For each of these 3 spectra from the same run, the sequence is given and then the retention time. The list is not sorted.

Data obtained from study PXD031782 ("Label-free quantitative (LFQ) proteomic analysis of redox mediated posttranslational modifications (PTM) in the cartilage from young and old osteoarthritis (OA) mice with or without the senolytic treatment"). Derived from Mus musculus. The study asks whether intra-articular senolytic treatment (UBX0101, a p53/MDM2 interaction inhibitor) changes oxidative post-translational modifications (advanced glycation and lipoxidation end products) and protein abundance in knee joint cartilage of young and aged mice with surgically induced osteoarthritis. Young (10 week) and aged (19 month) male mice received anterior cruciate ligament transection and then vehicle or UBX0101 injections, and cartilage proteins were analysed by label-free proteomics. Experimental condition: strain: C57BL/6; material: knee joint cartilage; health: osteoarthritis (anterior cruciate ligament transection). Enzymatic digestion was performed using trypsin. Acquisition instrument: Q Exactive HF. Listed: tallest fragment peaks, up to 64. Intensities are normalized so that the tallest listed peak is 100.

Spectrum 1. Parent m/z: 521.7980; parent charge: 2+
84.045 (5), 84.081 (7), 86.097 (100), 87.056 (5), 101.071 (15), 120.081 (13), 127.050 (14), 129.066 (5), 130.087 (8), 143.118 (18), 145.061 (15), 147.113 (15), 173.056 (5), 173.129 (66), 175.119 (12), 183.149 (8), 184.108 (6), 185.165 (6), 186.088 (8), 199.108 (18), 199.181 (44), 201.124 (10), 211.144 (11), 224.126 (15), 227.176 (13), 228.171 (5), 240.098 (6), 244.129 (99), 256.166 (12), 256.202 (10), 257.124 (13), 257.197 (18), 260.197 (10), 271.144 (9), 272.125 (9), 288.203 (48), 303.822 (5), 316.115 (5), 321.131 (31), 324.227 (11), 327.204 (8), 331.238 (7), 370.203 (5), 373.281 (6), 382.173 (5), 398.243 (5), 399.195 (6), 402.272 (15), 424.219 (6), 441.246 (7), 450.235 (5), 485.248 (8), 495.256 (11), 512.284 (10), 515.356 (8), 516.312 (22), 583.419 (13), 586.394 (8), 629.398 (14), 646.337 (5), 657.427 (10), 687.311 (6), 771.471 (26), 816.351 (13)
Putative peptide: [Carbamidomethyl]-DVNAAIAAIK (85%); something unlisted (15%)
Fragment matches:
  147.113 y1+ +K
  260.197 y2+ +I
  331.238 y3+ +A
  402.272 y4+ +A
  515.356 y5+ +I
  586.394 y6+ +A
  657.427 y7+ +A
  771.471 y8+ +N
  173.056 b1+ +[Carbamidomethyl]-D
  272.125 b2+ +V
  130.087 y1-NH3+
  145.061 a1+
  244.129 a2+
  256.166 AAI internal
  257.124 NAA internal
  327.204 AAIA internal
  84.081 immonium K-NH3
  86.097 immonium L/I
  87.056 immonium N
tR = 32.2 min

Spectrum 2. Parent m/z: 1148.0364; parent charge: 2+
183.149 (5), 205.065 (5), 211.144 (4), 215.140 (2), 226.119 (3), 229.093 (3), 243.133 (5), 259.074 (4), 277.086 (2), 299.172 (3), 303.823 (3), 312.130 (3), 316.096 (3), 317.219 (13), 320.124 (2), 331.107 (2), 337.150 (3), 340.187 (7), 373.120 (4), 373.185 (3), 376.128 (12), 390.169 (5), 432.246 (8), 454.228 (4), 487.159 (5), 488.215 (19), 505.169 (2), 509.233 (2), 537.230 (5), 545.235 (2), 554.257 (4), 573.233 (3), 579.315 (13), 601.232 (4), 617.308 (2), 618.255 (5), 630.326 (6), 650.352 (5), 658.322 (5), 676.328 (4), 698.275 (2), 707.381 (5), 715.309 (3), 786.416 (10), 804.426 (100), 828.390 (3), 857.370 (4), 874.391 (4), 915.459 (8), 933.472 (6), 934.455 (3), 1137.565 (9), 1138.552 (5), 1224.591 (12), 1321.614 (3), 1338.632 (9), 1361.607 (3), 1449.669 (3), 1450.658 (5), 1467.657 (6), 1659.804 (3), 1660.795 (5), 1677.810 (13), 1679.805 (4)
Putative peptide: IEM[Oxidation]GGNPLENSGFEPGAFDGLK (99%)
Fragment matches:
  317.219 y3+ +GLK
  432.246 y4+ +D
  579.315 y5+ +F
  650.352 y6+ +A
  707.381 y7+ +G
  804.426 y8+ +P
  933.472 y9+ +E
  1137.565 y11+ +GF
  1224.591 y12+ +S
  1338.632 y13+ +N
  1677.810 y16+ +PLE
  243.133 b2+ +IE
  390.169 b3+ +M[Oxidation]
  618.255 b6+ +GGN
  715.309 b7+ +P
  828.390 b8+ +L
  786.416 y8-H2O+
  915.459 y9-H2O+
  1321.614 y13-NH3+
  1449.669 y14-H2O+
  1450.658 y14-NH3+
  1659.804 y16-H2O+
  1660.795 y16-NH3+
  554.257 b6-CH4SO+
  601.232 b6-NH3+
  698.275 b7-NH3+
  215.140 a2+
  183.149 PL-CO internal
  205.065 M[Oxidation]G internal
  211.144 PL internal
  226.119 PGA internal
  229.093 GGN internal
  259.074 EM[Oxidation]-H2O internal
  277.086 EM[Oxidation] internal
  320.124 FDG internal
  340.187 PLE internal
  373.185 PGAF internal
  376.128 M[Oxidation]GGN internal
  454.228 NPLE internal
  488.215 PGAFD internal
  545.235 PGAFDG internal
tR = 47.7 min

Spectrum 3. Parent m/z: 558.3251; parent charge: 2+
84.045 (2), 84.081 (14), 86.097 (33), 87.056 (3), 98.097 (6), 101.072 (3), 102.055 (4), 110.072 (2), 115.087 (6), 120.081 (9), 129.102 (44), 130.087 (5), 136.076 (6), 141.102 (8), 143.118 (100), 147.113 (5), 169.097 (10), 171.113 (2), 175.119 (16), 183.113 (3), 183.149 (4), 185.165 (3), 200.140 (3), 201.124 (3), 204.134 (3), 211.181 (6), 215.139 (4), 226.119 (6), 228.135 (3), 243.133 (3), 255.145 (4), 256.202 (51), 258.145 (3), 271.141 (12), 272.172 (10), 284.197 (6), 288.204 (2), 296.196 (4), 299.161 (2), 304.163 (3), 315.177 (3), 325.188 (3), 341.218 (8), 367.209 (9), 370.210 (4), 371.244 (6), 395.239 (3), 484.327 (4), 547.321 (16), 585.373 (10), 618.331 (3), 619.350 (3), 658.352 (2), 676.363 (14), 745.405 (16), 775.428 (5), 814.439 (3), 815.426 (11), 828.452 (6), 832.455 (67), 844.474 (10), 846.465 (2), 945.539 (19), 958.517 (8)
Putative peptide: [Carbamidomethyl]-LLGVEGTTLR (85%); something unlisted (15%)
Fragment matches:
  175.119 y1+ +R
  288.204 y2+ +L
  547.321 y5+ +GTT
  676.363 y6+ +E
  775.428 y7+ +V
  832.455 y8+ +G
  945.539 y9+ +L
  171.113 b1+ +[Carbamidomethyl]-L
  284.197 b2+ +L
  341.218 b3+ +G
  828.452 b8+
  371.244 y3-H2O+
  658.352 y6-H2O+
  814.439 y8-H2O+
  815.426 y8-NH3+
  143.118 a1+
  256.202 a2+
  215.139 TL internal
  84.045 immonium E-H2O
  86.097 immonium L/I
  102.055 immonium E
tR = 31.4 min